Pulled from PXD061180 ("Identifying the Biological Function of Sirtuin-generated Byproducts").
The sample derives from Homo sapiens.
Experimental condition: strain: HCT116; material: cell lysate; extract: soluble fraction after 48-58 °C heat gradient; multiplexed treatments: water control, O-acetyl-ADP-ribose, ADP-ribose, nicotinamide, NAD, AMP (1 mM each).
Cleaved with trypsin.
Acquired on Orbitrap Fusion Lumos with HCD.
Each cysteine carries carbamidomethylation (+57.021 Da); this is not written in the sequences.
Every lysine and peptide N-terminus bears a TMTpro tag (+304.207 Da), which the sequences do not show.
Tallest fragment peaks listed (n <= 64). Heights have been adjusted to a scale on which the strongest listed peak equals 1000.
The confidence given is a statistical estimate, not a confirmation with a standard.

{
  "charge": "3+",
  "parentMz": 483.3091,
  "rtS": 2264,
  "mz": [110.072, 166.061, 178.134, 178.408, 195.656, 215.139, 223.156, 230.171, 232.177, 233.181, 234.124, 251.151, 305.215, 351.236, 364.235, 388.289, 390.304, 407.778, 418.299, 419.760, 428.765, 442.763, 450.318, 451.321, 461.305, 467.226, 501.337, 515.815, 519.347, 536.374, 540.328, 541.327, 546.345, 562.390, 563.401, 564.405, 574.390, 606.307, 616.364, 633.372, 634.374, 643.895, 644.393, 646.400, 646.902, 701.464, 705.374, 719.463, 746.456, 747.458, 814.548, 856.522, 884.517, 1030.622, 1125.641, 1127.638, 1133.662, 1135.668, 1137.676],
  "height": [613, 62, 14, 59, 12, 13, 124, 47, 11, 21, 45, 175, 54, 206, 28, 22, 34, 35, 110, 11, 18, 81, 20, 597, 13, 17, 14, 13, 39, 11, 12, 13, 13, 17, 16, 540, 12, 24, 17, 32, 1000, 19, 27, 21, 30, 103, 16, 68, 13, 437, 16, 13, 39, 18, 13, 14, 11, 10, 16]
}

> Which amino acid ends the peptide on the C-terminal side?
Lysine [K].

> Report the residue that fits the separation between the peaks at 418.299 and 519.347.
The spacing of 101.048 matches threonine (T), whose residue mass is 101.048.

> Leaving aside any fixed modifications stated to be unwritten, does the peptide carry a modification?
No, none.

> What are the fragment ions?
y1 +K (451.32), y2 +I (564.41), y3 +H (701.46), y3 2+ (351.24), y4 +I (814.55), y4 2+ (407.78), y6 +TD (1030.62), y6 2+ (515.82), b1 +I (418.30), b2 +T (519.35), b3 +D (634.37), b4 +I (747.46), b5 +H (884.52), b5 2+ (442.76), b2-H2O (501.34), b3-H2O (616.36), a1 (390.30), a4 (719.46), a5 (856.52), internal IH-CO (223.16), internal IH (251.15), internal IHI (364.24), internal TDIH (467.23), imm H (110.07), tag ion (305.22)

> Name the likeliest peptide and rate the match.
- ITDIHIK: secure

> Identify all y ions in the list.
y1, y2, y3, y4 and y6.

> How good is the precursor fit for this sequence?
We calculate m/z 483.3091, so the error is -0.1 ppm.

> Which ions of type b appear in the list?
b1, b2, b3, b4 and b5.